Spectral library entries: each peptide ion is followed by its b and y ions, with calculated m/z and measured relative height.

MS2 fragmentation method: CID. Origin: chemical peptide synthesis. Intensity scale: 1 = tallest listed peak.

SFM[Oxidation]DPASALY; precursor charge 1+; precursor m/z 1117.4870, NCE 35
497.170: 0.030 (b4) | 621.324: 0.130 (y6) | 665.260: 0.080 (b6) | 736.351: 0.040 (y7) | 752.292: 0.130 (b7)
823.329: 0.530 (b8) | 883.387: 0.030 (y8) | 936.413: 1.000 (b9)

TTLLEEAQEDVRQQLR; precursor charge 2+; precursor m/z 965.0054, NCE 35
416.262: 0.032 (y3) | 429.271: 0.011 (b4) | 522.283: 0.021 (y8 2+) | 544.320: 0.116 (y4) | 558.313: 0.032 (b5)
586.313: 0.021 (y9 2+) | 621.831: 0.253 (y10 2+) | 686.352: 0.305 (y11 2+) | 687.356: 0.074 (b6) | 693.349: 0.021 (b12 2+)
700.421: 0.042 (y5) | 750.874: 0.032 (y12 2+) | 757.378: 0.074 (b13 2+) | 758.393: 0.095 (b7) | 799.490: 1.000 (y6)
807.416: 0.074 (y13 2+) | 821.408: 0.253 (b14 2+) | 863.958: 0.084 (y14 2+) | 877.950: 0.021 (b15 2+) | 886.452: 0.053 (b8)
914.517: 0.168 (y7) | 1015.494: 0.084 (b9) | 1043.559: 0.032 (y8) | 1130.521: 0.116 (b10) | 1171.618: 0.032 (y9)
1229.590: 0.042 (b11) | 1242.655: 0.021 (y10) | 1371.698: 0.021 (y11) | 1385.691: 0.095 (b12) | 1500.740: 0.011 (y12)
1513.749: 0.042 (b13) | 1641.808: 0.053 (b14) | 1726.908: 0.032 (y14) | 1754.892: 0.105 (b15)

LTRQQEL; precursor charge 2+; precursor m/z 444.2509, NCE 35
132.102: 0.068 (y1) | 215.139: 0.170 (b2) | 250.153: 0.091 (b4 2+) | 261.145: 0.045 (y2) | 314.182: 0.045 (b5 2+)
337.185: 0.034 (y5 2+) | 371.240: 0.182 (b3) | 378.704: 1.000 (b6 2+) | 387.709: 0.386 (y6 2+) | 389.203: 0.023 (y3)
499.299: 0.045 (b4) | 517.262: 0.034 (y4) | 627.357: 0.148 (b5) | 673.363: 0.102 (y5) | 756.400: 0.375 (b6)
774.410: 0.068 (y6)